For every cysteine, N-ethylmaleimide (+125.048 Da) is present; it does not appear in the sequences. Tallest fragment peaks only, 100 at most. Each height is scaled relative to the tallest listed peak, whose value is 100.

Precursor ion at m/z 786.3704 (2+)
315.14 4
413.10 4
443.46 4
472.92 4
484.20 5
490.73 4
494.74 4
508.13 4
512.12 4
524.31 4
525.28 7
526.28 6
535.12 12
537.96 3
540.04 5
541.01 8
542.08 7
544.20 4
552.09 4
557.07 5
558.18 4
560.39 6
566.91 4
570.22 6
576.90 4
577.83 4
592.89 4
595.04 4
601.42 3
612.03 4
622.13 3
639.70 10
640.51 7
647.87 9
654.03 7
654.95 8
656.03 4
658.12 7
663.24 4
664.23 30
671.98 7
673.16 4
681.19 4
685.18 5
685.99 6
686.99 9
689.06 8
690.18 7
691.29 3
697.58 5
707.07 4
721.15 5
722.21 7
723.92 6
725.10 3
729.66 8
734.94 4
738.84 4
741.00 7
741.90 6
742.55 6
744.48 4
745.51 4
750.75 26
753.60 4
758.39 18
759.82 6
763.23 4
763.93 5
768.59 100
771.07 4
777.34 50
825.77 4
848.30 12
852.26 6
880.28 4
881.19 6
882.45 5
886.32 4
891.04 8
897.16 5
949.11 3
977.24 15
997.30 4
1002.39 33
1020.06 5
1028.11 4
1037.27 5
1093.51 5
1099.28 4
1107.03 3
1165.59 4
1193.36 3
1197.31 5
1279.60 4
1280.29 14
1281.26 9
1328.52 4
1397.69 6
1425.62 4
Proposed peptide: QYSSEEALENFVR
Match probability: 99%
Modified residues: none | Chemical formula: C68H102N18O25 | Calculated mass: 1570.7264 Da | Matched intensity: 14% | Observed mass: 1570.726 Da | Residues whose order the peaks leave open: Q1-S3, S4-E5, A7-L8, N10-R13
Fragment matches:
* 664.23 = y5
* 977.24 = y8
* 1280.29 = y11 or b11-H2O
* 848.30 = y7
* 535.12 = y4
* 891.04 = b8-NH3
* 1037.27 = b9
* 707.07 = b6-NH3
* 595.04 = b5
* 1193.36 = y10

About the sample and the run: The enzyme used for digestion was trypsin. MS2 spectra: CID, acquired on Orbitrap Fusion Lumos. The fragment scans are low resolution (about ±0.5 m/z).